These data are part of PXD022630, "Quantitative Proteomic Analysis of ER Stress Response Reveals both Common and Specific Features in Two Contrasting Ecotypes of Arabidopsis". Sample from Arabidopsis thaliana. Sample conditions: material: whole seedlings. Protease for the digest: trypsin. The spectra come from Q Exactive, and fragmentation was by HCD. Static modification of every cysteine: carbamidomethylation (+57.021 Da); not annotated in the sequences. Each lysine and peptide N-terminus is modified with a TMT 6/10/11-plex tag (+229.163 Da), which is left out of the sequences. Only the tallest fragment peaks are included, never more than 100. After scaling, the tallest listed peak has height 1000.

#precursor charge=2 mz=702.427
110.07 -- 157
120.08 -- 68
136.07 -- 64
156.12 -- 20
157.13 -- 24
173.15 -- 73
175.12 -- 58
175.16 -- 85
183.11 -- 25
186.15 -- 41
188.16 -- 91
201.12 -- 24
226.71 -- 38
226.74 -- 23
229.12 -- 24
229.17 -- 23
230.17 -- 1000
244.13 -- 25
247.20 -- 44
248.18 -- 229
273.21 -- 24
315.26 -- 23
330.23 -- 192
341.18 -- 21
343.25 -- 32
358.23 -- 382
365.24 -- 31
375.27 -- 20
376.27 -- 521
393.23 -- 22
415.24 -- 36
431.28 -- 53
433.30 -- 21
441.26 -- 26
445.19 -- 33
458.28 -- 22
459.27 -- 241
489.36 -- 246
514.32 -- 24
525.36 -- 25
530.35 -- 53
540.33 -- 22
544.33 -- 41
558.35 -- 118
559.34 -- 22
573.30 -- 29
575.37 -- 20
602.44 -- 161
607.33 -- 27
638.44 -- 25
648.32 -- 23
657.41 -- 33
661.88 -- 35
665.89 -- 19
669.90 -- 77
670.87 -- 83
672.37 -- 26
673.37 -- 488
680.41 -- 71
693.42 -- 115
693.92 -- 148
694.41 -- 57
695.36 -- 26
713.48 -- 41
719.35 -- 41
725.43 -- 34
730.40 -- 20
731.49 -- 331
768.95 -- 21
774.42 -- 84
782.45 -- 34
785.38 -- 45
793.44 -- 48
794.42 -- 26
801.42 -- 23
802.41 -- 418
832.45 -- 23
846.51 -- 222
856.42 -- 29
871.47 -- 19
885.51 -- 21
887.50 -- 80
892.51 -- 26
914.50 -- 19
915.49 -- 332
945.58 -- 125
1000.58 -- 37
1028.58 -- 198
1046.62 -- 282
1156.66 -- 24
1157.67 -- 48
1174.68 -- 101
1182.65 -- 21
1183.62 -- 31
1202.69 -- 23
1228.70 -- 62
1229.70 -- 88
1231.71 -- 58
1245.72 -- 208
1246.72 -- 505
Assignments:
- 183.11: internal TV-H2O
- 201.12: internal TV
- 230.17: intact tag
- 330.23: a1
- 358.23: b1
- 376.27: y1
- 431.28: a2
- 441.26: b2-H2O
- 445.19: internal TVDE
- 459.27: b2
- 489.36: y2
- 530.35: a3
- 540.33: b3-H2O
- 558.35: b3
- 559.34: b3 M+1
- 602.44: y3
- 673.37: b4
- 693.42: p-H2O++
- 693.92: p-NH3++
- 694.41: p-NH3++ M+1
- 713.48: y4-H2O
- 731.49: y4
- 774.42: a5
- 785.38: b5-NH3
- 802.41: b5
- 846.51: y5
- 887.50: a6
- 915.49: b6
- 945.58: y6
- 1000.58: a7
- 1028.58: b7
- 1046.62: y7
What it could be:
* QTVDELLK	99%
Modified residues: only the fixed ones | Calculated mass: 1402.8437 Da | Intensity explained: 64% | Bond coverage: 7 of 7 | Stretches of unproven order: none